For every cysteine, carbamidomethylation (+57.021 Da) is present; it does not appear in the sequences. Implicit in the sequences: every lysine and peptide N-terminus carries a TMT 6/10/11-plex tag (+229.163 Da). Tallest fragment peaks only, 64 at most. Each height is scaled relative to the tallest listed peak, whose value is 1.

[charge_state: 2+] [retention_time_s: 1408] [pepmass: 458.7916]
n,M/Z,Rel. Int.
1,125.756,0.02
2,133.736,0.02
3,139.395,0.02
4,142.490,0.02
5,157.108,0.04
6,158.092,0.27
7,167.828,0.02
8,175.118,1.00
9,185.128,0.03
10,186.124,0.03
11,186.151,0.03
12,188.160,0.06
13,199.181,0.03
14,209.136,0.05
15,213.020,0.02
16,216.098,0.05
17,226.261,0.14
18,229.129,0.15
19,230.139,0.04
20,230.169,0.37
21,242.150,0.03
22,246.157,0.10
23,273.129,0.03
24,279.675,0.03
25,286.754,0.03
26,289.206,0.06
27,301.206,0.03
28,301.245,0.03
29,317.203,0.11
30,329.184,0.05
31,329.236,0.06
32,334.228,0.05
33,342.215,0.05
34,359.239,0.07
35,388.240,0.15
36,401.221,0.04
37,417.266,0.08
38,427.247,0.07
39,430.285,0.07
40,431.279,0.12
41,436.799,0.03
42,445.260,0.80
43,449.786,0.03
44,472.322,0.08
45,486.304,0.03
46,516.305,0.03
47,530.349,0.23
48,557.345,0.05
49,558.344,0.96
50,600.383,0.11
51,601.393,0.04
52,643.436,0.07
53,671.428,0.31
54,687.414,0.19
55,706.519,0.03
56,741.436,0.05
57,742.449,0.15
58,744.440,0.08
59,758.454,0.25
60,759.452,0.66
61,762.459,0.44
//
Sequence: GASLLAR
Conf.: 35%
Other possibilities: SLGALAR (20%); something else (45%)
Measured neutral mass: 915.569 Da
Assignments (first sequence):
175.118,y1
558.344,b4
445.260,b3
230.169,whole tag
671.428,b5
158.092,y1-NH3
530.349,a4
229.129,y2-NH3
246.157,y2
417.266,a3
472.322,y4
643.436,a5
427.247,b3-H2O
359.239,y3
342.215,y3-NH3
157.108,y1-H2O
449.786,parent-H2O^2
185.128,int. LA

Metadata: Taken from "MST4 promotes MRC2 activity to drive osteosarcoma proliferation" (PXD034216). The sample was prepared from Homo sapiens. Experimental condition: strain: SaOS-2; material: osteosarcoma cells; tmt mix: MST4 overexpression and empty vector control, three replicates each. Digestion was done with trypsin. MS2 spectra: HCD, acquired on Orbitrap Fusion.